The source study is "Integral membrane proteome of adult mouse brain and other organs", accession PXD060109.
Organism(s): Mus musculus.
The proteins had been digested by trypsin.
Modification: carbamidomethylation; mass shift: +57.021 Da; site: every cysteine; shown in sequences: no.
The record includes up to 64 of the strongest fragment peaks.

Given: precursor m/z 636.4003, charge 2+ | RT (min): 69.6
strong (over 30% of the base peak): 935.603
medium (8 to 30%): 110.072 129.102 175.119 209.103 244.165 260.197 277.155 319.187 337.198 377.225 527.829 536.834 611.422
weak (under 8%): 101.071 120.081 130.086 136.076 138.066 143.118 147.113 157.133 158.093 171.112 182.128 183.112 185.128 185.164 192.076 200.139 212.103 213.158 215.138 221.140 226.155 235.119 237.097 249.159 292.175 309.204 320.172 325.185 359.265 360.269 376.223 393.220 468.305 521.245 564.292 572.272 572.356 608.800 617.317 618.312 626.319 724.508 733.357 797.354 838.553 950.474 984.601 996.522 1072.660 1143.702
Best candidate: KAHPNLPILIR
How sure: high
Lower-ranked matches: -
PTMs: none
Monoisotopic mass: 1270.7874 Da
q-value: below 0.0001
Protein: NADH dehydrogenase [ubiquinone] 1 alpha subcomplex subunit 2 (Ndufa2, Q9CQ75)
Location: 46-56
Residues whose order the peaks leave open: P7-L9
Fragment assignments: {"y8": 935.60, "b3": 337.20, "imm(H)": 110.07, "b3-H2O": 319.19, "y9++": 536.83, "y1": 175.12, "y5": 611.42, "internal AH": 209.10, "y7": 838.55, "y8++": 468.31, "y6": 724.51, "b2": 200.14, "internal HP": 235.12, "a3": 309.20, "internal PN": 212.10, "b2-H2O": 182.13, "internal PNL": 325.19, "y9": 1072.66, "b3-NH3": 320.17, "y10++": 572.36, "y10": 1143.70, "b2-NH3": 183.11, "b9": 984.60, "y1-NH3": 158.09}